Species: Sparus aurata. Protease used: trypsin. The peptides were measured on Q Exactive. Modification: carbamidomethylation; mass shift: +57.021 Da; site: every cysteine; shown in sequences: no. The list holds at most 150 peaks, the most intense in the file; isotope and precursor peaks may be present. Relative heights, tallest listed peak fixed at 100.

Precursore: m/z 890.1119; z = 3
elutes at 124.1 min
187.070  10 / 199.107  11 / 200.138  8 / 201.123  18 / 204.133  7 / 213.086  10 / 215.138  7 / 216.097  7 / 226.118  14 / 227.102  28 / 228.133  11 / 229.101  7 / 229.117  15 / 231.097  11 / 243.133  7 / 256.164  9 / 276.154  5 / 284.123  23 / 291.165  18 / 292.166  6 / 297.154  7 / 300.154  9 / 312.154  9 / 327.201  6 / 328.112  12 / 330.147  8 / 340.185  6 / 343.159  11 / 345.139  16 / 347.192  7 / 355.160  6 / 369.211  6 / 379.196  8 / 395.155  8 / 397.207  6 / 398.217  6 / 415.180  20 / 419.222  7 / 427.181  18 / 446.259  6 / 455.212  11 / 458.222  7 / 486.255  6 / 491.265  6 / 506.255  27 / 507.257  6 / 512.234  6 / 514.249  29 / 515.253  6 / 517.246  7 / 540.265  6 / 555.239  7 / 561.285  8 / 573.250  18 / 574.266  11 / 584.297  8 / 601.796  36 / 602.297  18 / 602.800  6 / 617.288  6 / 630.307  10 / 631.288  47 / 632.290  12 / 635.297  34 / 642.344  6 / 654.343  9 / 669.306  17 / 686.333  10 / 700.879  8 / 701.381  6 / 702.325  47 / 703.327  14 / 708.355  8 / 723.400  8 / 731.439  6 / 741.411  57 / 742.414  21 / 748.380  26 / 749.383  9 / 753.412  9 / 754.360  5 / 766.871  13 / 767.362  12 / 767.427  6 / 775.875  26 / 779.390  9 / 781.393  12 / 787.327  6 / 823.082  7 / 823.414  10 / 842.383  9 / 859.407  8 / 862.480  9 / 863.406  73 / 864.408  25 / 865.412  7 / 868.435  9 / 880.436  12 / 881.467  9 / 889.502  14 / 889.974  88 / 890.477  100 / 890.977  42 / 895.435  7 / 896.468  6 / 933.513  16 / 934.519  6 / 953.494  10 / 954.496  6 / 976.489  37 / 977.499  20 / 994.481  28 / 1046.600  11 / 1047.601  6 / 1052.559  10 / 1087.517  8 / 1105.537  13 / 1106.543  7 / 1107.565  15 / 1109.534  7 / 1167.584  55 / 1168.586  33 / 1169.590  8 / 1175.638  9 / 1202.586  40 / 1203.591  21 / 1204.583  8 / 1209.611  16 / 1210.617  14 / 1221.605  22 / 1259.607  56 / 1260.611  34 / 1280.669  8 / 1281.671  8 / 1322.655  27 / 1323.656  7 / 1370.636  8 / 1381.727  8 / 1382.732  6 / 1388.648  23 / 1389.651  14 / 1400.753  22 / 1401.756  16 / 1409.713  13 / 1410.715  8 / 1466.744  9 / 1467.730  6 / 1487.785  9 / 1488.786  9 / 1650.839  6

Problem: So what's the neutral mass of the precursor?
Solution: Using (m/z − 1.00728) × 3, the mass is 2667.314 Da.

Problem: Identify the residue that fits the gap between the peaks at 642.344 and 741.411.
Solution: The residue mass of valine (V) is 99.068, which matches the gap of 99.067.

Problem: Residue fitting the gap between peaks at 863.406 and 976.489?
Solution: The interval measures 113.083 and matches leucine or isoleucine (L/I), residue mass 113.084.

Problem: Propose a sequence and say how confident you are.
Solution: ADIDVKVPDVDIEGPEIDIESQSGK
Match confidence: confident, 99%

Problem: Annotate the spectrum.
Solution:
187.070  b2
199.107  internal PE-CO
201.123  internal DI-CO
204.133  y2
213.086  internal PD
215.138  internal IE-CO
216.097  internal SQ
227.102  internal PE
229.117  internal DI
243.133  internal IE
284.123  internal EGP
291.165  y3
292.166  y3 iso1
300.154  b3
312.154  internal VPD
340.185  internal PEI
345.139  internal ESQ
397.207  internal IEGP
415.180  b4
419.222  y4
427.181  internal PDVD
455.212  internal PEID
458.222  internal IESQ
486.255  a5
506.255  y5
507.257  y5 iso1
514.249  b5
515.253  b5 iso1
540.265  internal PDVDI
584.297  b11 2+
601.796  y11 2+
602.297  y11 2+ iso1
602.800  y11 2+ iso2
617.288  y6-H2O
630.307  y12 2+
635.297  y6
642.344  b6
669.306  internal PDVDIE
723.400  b7-H2O
741.411  b7
742.414  b7 iso1
748.380  y7
749.383  y7 iso1
863.406  y8
864.408  y8 iso1
865.412  y8 iso2
953.494  b9
954.496  b9 iso1
976.489  y9
977.499  y9 iso1
1052.559  b10
1087.517  y10-H2O
1105.537  y10
1106.543  y10 iso1
1167.584  b11
1168.586  b11 iso1
1169.590  b11 iso2
1202.586  y11
1203.591  y11 iso1
1259.607  y12
1260.611  y12 iso1
1280.669  b12
1281.671  b12 iso1
1370.636  y13-H2O
1388.648  y13
1389.651  y13 iso1
1409.713  b13
1410.715  b13 iso1
1466.744  b14